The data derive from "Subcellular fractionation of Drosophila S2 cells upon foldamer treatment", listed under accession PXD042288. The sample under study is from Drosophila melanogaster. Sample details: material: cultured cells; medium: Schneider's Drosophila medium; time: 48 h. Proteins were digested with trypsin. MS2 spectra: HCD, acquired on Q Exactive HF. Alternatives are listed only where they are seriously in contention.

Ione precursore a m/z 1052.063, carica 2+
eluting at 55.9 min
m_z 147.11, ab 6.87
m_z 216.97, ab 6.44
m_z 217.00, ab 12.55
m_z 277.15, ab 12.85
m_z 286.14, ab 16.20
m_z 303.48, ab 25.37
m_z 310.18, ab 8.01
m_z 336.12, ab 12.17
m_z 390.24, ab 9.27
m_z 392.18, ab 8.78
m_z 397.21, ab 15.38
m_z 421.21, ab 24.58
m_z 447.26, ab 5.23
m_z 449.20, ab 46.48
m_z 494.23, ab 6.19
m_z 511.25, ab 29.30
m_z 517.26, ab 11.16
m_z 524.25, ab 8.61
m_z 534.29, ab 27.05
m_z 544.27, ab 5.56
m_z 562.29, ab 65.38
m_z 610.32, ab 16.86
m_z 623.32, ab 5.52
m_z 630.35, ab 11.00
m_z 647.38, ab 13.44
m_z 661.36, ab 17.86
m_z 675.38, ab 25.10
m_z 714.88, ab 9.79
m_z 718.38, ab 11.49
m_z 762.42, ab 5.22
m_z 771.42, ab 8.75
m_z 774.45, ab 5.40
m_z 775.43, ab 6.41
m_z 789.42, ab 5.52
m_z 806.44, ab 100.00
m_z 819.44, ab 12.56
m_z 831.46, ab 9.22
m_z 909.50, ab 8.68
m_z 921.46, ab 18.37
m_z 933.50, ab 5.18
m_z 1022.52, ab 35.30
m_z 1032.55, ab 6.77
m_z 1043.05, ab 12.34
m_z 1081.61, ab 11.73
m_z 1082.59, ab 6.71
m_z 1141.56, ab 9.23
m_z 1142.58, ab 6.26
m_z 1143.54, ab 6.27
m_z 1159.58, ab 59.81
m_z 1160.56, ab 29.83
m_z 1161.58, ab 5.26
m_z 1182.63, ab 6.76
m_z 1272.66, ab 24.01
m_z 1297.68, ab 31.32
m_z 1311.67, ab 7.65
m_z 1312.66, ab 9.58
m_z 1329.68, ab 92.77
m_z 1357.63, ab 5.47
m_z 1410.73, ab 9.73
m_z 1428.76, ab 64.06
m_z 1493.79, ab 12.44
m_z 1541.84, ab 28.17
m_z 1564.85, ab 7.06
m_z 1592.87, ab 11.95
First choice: LGDYLIVGLHTDPVVNSYK - near certain, 99%
Calculated mass: 2102.1048 Da; Share of listed intensity explained: 81%; Bond coverage: 15 of 18; Taxon: Drosophila melanogaster; Neutral mass: 2102.111 Da
Fragment annotation: 147.11 [y1], 310.18 [y2], 397.21 [y3], 511.25 [y4], 610.32 [y5], 806.44 [y7], 921.46 [y8], 1022.52 [y9], 1159.58 [y10], 1272.66 [y11], 1329.68 [y12], 1428.76 [y13], 714.88 [y13++], 1541.84 [y14], 771.42 [y14++], 909.50 [y16++], 286.14 [b3], 449.20 [b4], 562.29 [b5], 675.38 [b6], 774.45 [b7], 831.46 [b8], 1081.61 [b10], 1297.68 [b12], 1493.79 [b14], 1592.87 [b15], 494.23 [y4-NH3], 789.42 [y7-NH3], 1141.56 [y10-H2O], 1311.67 [y12-H2O], 1312.66 [y12-NH3], 1410.73 [y13-H2O], 762.42 [y14-H2O++], 544.27 [b5-H2O], 421.21 [a4], 534.29 [a5], 647.38 [a6], 1043.05 [parent-H2O++], 277.15 [int YL], 336.12 [int GDY], 390.24 [int YLI], 392.18 [int DYL]